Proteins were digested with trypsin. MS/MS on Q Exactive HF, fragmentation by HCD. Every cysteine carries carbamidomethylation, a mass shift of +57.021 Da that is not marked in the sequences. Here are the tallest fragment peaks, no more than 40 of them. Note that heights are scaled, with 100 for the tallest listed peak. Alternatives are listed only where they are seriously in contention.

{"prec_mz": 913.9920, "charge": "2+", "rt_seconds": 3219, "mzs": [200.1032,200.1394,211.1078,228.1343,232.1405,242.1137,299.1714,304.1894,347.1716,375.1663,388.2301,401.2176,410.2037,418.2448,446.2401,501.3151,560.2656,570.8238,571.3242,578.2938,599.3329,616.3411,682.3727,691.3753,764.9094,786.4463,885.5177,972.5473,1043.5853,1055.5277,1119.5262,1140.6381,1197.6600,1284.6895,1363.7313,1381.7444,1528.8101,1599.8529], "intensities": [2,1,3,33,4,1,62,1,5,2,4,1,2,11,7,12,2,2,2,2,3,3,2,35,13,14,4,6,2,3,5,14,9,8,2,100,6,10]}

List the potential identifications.
VQAFPSGPASVGLDLGVGR (prob. 0.99)

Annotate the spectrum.
1381.7444 = y15; 299.1714 = b3; 691.3753 = y15²⁺; 228.1343 = b2; 786.4463 = y8; 1140.6381 = y12; 764.9094 = y16²⁺; 501.3151 = y5; 418.2448 = a4; 1599.8529 = y17; 1197.6600 = y13; 1284.6895 = y14; 446.2401 = b4; 972.5473 = y10; 1528.8101 = y16; 347.1716 = int(QAF); 885.5177 = y9; 232.1405 = y2; 388.2301 = y4; 616.3411 = y6; 211.1078 = b2-NH3; 599.3329 = y13²⁺; 410.2037 = int(PSGPA); 1363.7313 = y15-H2O; 200.1032 = int(QA); 1043.5853 = y11; 571.3242 = y12²⁺ iso1; 682.3727 = y15-H2O²⁺; 570.8238 = y12²⁺; 242.1137 = int(PSG); 200.1394 = a2

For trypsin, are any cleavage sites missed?
Missed sites: 0.